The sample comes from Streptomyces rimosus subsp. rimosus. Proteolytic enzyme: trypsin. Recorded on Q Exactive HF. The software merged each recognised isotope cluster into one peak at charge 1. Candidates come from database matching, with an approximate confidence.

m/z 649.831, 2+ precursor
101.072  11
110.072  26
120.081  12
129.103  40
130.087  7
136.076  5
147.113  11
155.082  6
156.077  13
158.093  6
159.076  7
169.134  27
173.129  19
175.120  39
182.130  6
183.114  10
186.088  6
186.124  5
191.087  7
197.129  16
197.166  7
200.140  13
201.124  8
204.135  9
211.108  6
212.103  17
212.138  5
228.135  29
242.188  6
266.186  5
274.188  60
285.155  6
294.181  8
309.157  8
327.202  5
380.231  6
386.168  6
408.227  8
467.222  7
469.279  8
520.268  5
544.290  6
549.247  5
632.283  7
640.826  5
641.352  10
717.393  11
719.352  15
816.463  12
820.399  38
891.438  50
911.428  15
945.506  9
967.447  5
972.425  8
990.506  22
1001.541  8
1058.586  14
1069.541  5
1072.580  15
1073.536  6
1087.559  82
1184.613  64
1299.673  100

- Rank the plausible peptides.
  GGPPVATAVC[Carbamidomethyl]DVR (99%)

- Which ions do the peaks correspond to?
  175.12 (y1); 274.19 (y2); 549.25 (y4); 719.35 (y6); 820.40 (y7); 891.44 (y8); 990.51 (y9); 1087.56 (y10); 1184.61 (y11); 212.10 (b3); 309.16 (b4); 408.23 (b5); 158.09 (y1-NH3); 1069.54 (y10-H2O); 380.23 (a5); 640.83 (precursor-H2O²⁺); 155.08 (internal GP); 169.13 (internal PV-CO); 197.13 (internal PV); 294.18 (internal PPV)

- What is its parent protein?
  Fatty acyl-CoA reductase (acr2, A0ABY3YXS5), residues 60 to 72.

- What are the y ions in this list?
  y1, y2, y4, y6, y7, y8, y9, y10 and y11.

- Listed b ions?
  b3, b4 and b5.

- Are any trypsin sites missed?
  The peptide contains none.